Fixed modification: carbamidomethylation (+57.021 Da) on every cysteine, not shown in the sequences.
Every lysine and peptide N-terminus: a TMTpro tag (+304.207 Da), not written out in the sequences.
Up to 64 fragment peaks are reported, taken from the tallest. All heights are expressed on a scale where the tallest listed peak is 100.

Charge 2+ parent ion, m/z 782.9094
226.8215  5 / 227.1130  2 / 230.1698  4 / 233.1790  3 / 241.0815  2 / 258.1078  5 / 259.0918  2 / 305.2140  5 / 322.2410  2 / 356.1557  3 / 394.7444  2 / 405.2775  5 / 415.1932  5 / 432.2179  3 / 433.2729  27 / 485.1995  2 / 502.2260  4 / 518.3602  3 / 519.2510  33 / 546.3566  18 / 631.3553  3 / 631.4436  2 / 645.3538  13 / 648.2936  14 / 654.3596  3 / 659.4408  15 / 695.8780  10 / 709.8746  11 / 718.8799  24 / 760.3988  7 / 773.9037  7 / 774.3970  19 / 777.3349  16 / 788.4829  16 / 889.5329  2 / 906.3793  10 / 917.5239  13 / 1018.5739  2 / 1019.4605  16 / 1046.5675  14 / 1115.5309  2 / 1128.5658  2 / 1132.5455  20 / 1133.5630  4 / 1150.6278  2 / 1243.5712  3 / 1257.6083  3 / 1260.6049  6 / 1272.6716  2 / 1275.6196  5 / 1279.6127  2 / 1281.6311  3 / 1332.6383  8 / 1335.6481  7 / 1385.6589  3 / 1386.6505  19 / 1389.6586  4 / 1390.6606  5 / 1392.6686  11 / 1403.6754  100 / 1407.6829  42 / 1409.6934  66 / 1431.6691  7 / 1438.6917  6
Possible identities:
  QLLEEESREQ [firm]
Modified residues: only the fixed ones
Elemental formula: C59[13C]7H110N16[15N]2O25
Precursor mass error: -1.4 ppm
Bond coverage: 9 of 9
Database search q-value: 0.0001
Order not fixed by the main ion series: none
Marked peaks:
* 519.2510 = y4
* 433.2729 = b1
* 1132.5455 = y9
* 774.3970 = parent-17^2+
* 546.3566 = b2
* 777.3349 = y6
* 1019.4605 = y8
* 788.4829 = b4
* 659.4408 = b3
* 648.2936 = y5
* 1046.5675 = b6
* 645.3538 = b8^2+
* 917.5239 = b5
* 709.8746 = b9^2+
* 906.3793 = y7
* 773.9037 = parent-18^2+
* 258.1078 = y2-18
* 305.2140 = whole tag
* 405.2775 = a1
* 415.1932 = y3-17
* 502.2260 = y4-17
* 518.3602 = a2
* 432.2179 = y3
* 1272.6716 = b8-17
* 259.0918 = y2-17
* 1018.5739 = a6
* 631.4436 = a3
* 889.5329 = a5

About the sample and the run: Protein digestion was performed with trypsin. Spectrometer: Orbitrap Fusion Lumos.